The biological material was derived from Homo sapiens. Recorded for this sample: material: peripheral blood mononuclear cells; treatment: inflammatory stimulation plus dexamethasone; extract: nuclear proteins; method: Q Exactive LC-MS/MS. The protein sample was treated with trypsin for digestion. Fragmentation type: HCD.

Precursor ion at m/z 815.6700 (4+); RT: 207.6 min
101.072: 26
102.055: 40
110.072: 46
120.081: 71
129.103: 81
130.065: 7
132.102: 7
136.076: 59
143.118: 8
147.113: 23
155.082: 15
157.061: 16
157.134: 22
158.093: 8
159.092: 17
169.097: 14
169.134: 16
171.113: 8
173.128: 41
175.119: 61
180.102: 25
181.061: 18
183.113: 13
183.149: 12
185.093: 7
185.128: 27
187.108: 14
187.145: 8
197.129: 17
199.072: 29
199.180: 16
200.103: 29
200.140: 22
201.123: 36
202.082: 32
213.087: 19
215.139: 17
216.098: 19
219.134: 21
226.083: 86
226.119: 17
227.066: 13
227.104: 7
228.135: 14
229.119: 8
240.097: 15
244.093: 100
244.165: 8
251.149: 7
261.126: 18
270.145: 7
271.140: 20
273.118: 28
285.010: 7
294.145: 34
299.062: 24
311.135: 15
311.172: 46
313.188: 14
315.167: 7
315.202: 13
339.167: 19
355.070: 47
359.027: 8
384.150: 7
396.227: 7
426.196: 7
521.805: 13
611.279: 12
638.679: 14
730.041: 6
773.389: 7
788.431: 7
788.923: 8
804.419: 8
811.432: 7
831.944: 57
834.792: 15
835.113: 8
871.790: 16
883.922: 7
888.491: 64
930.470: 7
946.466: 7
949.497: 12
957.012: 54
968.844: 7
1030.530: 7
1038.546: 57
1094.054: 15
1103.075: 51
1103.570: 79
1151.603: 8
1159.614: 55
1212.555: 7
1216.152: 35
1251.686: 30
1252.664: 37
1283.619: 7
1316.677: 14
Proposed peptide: ENISNAQ[+0.9840]ALLEYHLSYLQEVEQLRLER [leaning]; ENISNAQALLEYHLSYLQEVEQLRLER at M+1 [doubtful]; ENISN[+0.9840]AQALLEYHLSYLQEVEQLRLER [doubtful]
From protein: RNA-binding protein FXR2 (FXR2, P51116)
Residues: 352-378
Measured neutral mass: 3258.651 Da
Peak assignments (best match):
mz,ion
101.072,Imm-Q
102.055,a(1)
110.072,Imm-H
136.076,Imm-Y
158.093,y(1)-17
175.119,y(1)
216.098,a(2)
226.083,b(2)-18
227.066,b(2)-17
244.093,b(2)
273.118,int SNA
315.167,int NIS
339.167,b(3)-18
426.196,b(4)-18
521.805,y(8)(2+)
611.279,b(6)-18
788.431,y(12)(2+)
831.944,y(13)(2+)
834.792,y(20)(3+)
888.491,y(14)(2+)
957.012,y(15)(2+)
1038.546,y(16)(2+)
1094.054,y(17)-18(2+)
1103.075,y(17)(2+)
1103.570,y(17)(2+) 13C
1159.614,y(18)(2+)
1216.152,y(19)(2+)
1251.686,y(20)(2+)